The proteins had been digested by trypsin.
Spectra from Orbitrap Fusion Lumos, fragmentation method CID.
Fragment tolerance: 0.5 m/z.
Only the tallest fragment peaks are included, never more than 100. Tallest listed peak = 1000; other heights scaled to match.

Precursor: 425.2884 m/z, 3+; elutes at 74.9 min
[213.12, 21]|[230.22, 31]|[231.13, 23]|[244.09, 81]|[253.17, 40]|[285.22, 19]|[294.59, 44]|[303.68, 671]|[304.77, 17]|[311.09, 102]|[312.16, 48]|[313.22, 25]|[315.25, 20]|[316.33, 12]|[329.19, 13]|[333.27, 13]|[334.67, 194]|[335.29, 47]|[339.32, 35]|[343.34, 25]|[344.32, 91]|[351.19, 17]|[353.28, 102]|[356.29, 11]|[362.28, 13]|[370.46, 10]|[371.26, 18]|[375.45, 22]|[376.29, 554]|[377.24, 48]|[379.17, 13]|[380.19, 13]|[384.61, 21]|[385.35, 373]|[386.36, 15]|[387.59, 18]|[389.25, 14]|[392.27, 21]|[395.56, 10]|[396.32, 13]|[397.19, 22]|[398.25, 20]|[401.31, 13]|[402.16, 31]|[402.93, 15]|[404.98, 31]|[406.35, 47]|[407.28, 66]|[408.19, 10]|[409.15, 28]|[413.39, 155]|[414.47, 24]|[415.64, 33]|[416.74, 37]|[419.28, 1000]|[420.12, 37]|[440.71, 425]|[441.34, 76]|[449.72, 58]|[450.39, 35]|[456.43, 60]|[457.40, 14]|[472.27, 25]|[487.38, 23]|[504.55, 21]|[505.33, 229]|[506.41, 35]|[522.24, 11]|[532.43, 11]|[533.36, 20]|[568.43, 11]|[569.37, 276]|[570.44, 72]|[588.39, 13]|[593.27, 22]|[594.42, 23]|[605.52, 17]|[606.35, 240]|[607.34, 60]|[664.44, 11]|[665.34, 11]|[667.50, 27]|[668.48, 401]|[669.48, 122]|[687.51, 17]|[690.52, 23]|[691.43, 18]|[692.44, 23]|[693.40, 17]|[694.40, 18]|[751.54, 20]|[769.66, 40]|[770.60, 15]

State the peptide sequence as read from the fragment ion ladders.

The precursor appears at m/z 425.2884 with charge 3+; its neutral mass is 1272.843 Da.

Start at 19.018 (water plus a proton) and follow the y series from the C-terminus:
y1 376.29: +357.27 = K(+229.16)
y2 505.33: +129.04 = E
y3 606.35: +101.02 = T
Gap between the last y ion and the whole peptide (MH+): 667.50 = an unread stretch

b ladder, starting at 1.007 for a proton, read from the N-terminus:
b1 343.34: +342.33 = L/I with the terminal +229.16
b2 456.43: +113.09 = L/I
b3 569.37: +112.94 = L/I
b4 668.48: +99.11 = V
Last b ion to whole peptide (MH+, less water): 587.36 = an unread stretch

Spectrum assigned to [TMT6plex]-LIIVTEK[TMT6plex] (calc. 1272.842 Da). The mass differences alone cannot distinguish L from I.

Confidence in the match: almost certain, 99%
Peak labels: 376.29 (y1), 505.33 (y2), 606.35 (y3), 303.68 (y3(2+)), 353.28 (y4(2+)), 343.34 (b1), 456.43 (b2), 569.37 (b3), 668.48 (b4), 334.67 (b4(2+)), 385.35 (b5(2+)), 344.32 (y4-H2O(2+)), 751.54 (b5-H2O), 440.71 (b6-H2O(2+)), 315.25 (a1), 419.28 (precursor-H2O(3+)), 377.24 (y1 M+1), 457.40 (b2 M+1), 506.41 (y2 M+1), 570.44 (b3 M+1), 607.34 (y3 M+1), 669.48 (b4 M+1)